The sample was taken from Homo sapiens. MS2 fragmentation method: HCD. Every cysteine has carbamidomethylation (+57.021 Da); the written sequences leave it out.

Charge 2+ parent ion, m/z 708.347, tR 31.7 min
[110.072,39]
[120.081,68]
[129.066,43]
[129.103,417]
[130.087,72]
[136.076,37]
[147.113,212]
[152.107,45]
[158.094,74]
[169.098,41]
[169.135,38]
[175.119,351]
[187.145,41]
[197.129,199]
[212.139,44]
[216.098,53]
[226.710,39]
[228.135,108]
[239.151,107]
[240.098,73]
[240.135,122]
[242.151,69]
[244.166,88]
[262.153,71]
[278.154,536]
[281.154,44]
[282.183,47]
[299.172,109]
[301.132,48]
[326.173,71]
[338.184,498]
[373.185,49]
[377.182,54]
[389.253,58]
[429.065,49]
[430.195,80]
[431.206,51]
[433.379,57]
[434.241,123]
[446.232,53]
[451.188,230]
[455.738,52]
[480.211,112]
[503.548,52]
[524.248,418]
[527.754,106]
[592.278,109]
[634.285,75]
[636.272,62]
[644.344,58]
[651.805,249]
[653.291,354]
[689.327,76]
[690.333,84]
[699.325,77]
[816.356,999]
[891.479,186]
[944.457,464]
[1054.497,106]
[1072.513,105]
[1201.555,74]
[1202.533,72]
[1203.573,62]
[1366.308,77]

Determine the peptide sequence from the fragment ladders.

The neutral mass of the precursor (m/z 708.347, 2+) is 1414.679 Da.

y-ion series, C-terminus onward, starting at 19.018 (water plus a proton):
y1 175.119: +156.101 = R
y2 338.184: +163.065 = Y
y? 524.248: +186.064 = possibly W, or A + D, or E + G
y? 653.291: +129.043 = E
y? 816.356: +163.065 = Y
y? 944.457: +128.101 = K
y? 1072.513: +128.056 = Q
y? 1201.555: +129.042 = E
Last y ion to whole peptide (MH+): 214.13 = possibly L/I + T

So far the sequence reads <214.13>EQKYE<186.064>YR, with masses in place of the unread parts.

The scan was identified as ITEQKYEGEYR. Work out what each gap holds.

IT accounts for the 214.13 gap (calc. 214.132).
GE accounts for the 186.064 gap (calc. 186.064).
Whole peptide: calculated 1414.673 Da, measured 1414.679.

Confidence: confident, 99%
Peaks accounted for:
816.356	y6
338.184	y2
944.457	y7
524.248	y4
653.291	y5
175.119	y1
651.805	y10^2+
197.129	b2-H2O
592.278	y9-H2O^2+
527.754	y8-H2O^2+
1054.497	y8-H2O
1072.513	y8
1201.555	y9
158.094	y1-NH3
326.173	b3-H2O
636.272	y5-NH3
187.145	a2
136.076	imm. Y